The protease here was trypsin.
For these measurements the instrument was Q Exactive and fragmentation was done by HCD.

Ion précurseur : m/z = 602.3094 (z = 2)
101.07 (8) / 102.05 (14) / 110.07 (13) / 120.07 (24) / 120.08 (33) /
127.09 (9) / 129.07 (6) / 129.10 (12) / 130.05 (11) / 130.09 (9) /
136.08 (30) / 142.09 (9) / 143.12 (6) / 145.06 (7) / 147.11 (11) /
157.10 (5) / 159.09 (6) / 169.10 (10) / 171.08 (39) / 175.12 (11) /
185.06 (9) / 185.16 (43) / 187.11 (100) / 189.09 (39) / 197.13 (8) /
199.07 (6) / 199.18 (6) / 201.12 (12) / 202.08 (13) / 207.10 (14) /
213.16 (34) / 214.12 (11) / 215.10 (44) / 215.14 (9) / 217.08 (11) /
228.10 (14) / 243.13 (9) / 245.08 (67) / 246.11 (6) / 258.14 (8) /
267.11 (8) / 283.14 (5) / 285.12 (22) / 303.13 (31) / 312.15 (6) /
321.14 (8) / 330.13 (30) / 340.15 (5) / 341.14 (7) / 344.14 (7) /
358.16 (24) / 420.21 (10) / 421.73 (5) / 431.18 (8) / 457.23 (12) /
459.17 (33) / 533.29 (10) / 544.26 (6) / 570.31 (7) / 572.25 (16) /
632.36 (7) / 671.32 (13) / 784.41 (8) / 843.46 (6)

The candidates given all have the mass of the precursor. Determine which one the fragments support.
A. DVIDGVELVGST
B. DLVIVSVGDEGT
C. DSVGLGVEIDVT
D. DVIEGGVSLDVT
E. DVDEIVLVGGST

The answer is E, DVDEIVLVGGST. For the b and y ions, the match counts are 3 for A, 1 for B, 1 for C, 3 for D and 12 for E.

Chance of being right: 0.99
Interpreted peaks:
102.05: y1-H2O
120.07: y1
187.11: a2
189.09: y2-H2O
202.08: internal-GGS
207.10: y2
214.12: internal-VGG
215.10: b2
246.11: y3-H2O
303.13: y4-H2O
321.14: y4
330.13: b3
340.15: internal-DEI-H2O
344.14: internal-VDE
358.16: internal-DEI
420.21: y5
431.18: a4
457.23: internal-VDEI
459.17: b4
533.29: y6
544.26: a5
572.25: b5
632.36: y7
671.32: b6
784.41: b7